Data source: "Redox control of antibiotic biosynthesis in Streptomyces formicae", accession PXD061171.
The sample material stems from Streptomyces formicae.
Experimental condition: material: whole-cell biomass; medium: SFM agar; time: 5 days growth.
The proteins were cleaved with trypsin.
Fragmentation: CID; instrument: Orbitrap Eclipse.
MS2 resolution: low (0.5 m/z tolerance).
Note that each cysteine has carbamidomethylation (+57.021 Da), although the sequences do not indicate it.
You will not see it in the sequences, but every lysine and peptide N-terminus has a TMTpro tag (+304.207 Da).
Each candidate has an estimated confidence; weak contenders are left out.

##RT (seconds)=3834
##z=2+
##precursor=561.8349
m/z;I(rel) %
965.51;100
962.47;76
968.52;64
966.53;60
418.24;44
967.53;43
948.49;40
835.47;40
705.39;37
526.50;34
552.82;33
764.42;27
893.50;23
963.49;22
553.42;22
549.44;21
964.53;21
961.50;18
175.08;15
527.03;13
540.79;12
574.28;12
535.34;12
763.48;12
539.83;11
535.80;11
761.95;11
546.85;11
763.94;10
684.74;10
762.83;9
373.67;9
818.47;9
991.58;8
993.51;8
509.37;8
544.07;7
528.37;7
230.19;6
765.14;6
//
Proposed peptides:
#1 LMSQALR - 98%
PTMs: only the fixed ones
Chemical formula: C42[13C]7H88N12[15N]2O13S
Calculated monoisotopic mass: 1121.6552 Da
Error: +0.1 ppm
Intensity explained: 30%
Bond coverage: 5 of 6
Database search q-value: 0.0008
Interpreted peaks: 175.08 y1; 574.28 y5; 705.39 y6; 418.24 b1; 549.44 b2; 764.42 b4; 835.47 b5; 948.49 b6; 818.47 b5-NH3; 552.82 precursor-H2O^2